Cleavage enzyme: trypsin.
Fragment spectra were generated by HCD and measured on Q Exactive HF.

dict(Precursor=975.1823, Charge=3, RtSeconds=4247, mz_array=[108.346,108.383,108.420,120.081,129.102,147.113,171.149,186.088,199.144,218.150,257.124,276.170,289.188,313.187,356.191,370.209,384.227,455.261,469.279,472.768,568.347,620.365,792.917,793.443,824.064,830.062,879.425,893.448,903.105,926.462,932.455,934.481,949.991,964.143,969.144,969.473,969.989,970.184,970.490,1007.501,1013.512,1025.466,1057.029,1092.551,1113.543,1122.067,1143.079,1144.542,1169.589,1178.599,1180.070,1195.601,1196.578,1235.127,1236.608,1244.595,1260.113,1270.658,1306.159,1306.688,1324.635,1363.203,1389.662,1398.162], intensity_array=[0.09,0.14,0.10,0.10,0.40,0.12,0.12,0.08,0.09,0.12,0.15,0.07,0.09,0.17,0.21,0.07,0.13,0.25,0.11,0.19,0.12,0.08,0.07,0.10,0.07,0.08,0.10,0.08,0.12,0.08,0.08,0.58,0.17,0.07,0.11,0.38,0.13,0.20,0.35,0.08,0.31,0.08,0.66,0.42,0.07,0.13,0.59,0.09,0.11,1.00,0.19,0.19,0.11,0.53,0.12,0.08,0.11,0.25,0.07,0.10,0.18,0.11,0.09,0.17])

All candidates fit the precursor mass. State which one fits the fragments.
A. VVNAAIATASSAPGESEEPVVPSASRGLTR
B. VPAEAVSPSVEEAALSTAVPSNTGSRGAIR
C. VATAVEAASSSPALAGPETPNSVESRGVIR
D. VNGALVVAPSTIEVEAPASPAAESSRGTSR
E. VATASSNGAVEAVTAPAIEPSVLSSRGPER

A, peptide VVNAAIATASSAPGESEEPVVPSASRGLTR. Counting the matched b and y ions gives 20 for A, 1 for B, 0 for C, 3 for D and 0 for E.

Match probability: 99%
Identified fragments: a2 = 171.149; int. NA = 186.088; b2 = 199.144; int. NAA = 257.124; y2 = 276.170; b3 = 313.187; int. VNAA = 356.191; int. NAAI = 370.209; b4 = 384.227; b5 = 455.261; y9^2 = 472.768; b6 = 568.347; y12^2 = 620.365; y15^2 = 792.917; b9-H2O = 793.443; y18^2 = 934.481; y19^2 = 969.989; y20^2 = 1013.512; y21^2 = 1057.029; y22^2 = 1092.551; y23^2 = 1143.079; y24-H2O^2 = 1169.589; y24^2 = 1178.599; y25^2 = 1235.127; y26^2 = 1270.658; y27^2 = 1306.159; y28^2 = 1363.203